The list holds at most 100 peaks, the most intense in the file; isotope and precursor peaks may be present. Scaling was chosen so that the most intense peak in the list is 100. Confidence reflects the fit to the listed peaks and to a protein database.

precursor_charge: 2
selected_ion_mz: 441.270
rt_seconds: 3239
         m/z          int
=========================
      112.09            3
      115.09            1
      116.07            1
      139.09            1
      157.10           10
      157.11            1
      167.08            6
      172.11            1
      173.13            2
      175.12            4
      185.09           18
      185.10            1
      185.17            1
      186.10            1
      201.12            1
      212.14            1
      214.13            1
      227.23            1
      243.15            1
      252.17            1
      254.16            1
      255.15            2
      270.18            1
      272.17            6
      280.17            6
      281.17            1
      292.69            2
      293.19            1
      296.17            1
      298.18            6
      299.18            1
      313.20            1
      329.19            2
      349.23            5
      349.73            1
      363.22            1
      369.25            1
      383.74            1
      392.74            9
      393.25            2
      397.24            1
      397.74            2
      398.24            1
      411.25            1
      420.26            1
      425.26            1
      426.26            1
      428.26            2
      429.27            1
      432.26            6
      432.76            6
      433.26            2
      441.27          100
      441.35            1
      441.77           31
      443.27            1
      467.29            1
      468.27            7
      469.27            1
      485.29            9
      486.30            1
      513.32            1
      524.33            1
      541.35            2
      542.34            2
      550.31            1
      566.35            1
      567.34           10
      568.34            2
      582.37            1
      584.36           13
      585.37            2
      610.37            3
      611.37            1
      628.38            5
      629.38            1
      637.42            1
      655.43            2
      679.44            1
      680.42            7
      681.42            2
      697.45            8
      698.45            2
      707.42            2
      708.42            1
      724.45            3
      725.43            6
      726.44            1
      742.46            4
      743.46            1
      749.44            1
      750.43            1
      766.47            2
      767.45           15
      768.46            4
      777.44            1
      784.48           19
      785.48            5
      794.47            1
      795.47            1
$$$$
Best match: SPIVGRPR, more likely than not
Annotation: imm R-NH3 = 112.09, a(2) = 157.10, y(1)-H2O = 157.11, b(2)-H2O = 167.08, y(1) = 175.12, b(2) = 185.09, b(2) isotope = 186.10, int(GR) = 214.13, y(4)²⁺ = 243.15, y(2)-H2O = 254.16, y(2)-NH3 = 255.15, a(3) = 270.18, y(2) = 272.17, b(3)-H2O = 280.17, b(3)-H2O isotope = 281.17, y(5)²⁺ = 292.69, y(5)²⁺ isotope = 293.19, b(3) = 298.18, b(3) isotope = 299.18, int(VGR) = 313.20, y(6)²⁺ = 349.23, y(6)²⁺ isotope = 349.73, a(4) = 369.25, b(4) = 397.24, y(3)-NH3 = 411.25, precursor-H2O²⁺ = 432.26, precursor-NH3²⁺ = 432.76, precursor-NH3²⁺ isotope = 433.26, precursor²⁺ = 441.27, precursor²⁺ isotope = 441.77, y(4)-H2O = 467.29, y(4)-NH3 = 468.27, y(4)-NH3 isotope = 469.27, y(4) = 485.29, y(4) isotope = 486.30, y(5)-NH3 = 567.34, y(5)-NH3 isotope = 568.34, a(6) = 582.37, y(5) = 584.36, y(5) isotope = 585.37, b(6) = 610.37, b(6) isotope = 611.37, y(6)-NH3 = 680.42, y(6)-NH3 isotope = 681.42, y(6) = 697.45, y(6) isotope = 698.45, b(7) = 707.42, b(7) isotope = 708.42

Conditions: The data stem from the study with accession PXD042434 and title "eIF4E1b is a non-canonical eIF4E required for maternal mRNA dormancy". Organism: Danio rerio. Proteins were subjected to digestion with trypsin. How were the ions fragmented? By HCD.